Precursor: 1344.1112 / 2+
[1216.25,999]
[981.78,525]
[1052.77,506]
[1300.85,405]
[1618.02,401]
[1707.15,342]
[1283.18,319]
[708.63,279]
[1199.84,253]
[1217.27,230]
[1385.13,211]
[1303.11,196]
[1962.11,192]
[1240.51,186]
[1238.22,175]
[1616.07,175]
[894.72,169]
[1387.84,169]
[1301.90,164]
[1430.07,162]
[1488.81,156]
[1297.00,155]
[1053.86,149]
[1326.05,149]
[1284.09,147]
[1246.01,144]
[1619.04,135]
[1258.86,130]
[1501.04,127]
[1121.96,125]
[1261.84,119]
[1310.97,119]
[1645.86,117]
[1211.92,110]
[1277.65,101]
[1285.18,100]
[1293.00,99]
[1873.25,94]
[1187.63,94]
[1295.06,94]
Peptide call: (-17.03)-QPGSLGYEEQDAETFASWGIDYLK
Estimated confidence: 99%
Modified residues: cyclisation to pyroglutamate on the N-terminus
Molecular formula: C122H171N27O42
Observed mass: 2686.208 Da
Order not fixed by the main ion series: Q1-P2, S4-E8, E9-Q10, G19-K24
Fragment matches:
[1216.25,999] [?]
[981.78,525] [y8+]
[1052.77,506] [y9+]
[1300.85,405] [y11+]
[1618.02,401] [?]
[1707.15,342] [b16+]
[1283.18,319] [?]
[708.63,279] [y6+]
[1199.84,253] [y10+]
[1217.27,230] [?]
[1385.13,211] [?]
[1303.11,196] [?]
[1962.11,192] [b18-H2O+]
[1240.51,186] [y22++]
[1238.22,175] [?]
[1616.07,175] [y14+]
[894.72,169] [y7+]
[1387.84,169] [b13+]
[1301.90,164] [y11+ iso1]
[1430.07,162] [y12+]
[1488.81,156] [b14+]
[1297.00,155] [?]
[1053.86,149] [y9+ iso1]
[1326.05,149] [?]
[1284.09,147] [?]
[1246.01,144] [?]
[1619.04,135] [?]
[1258.86,130] [b12+]
[1501.04,127] [y13+]
[1121.96,125] [?]
[1261.84,119] [?]
[1310.97,119] [?]
[1645.86,117] [?]
[1211.92,110] [y21++]
[1277.65,101] [?]
[1285.18,100] [?]
[1293.00,99] [?]
[1873.25,94] [y16+]
[1187.63,94] [b11+]
[1295.06,94] [?]

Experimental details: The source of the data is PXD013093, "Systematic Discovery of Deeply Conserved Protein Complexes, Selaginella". Sample: Selaginella moellendorffii. Sample details: run type: fraction series; material: green tissue; extract: native protein extract, size exclusion chromatography; fraction: SEC fraction 26. Digested with trypsin. These spectra were measured on Orbitrap Fusion Lumos. Fragment masses are of low resolution, good to about 0.5 m/z.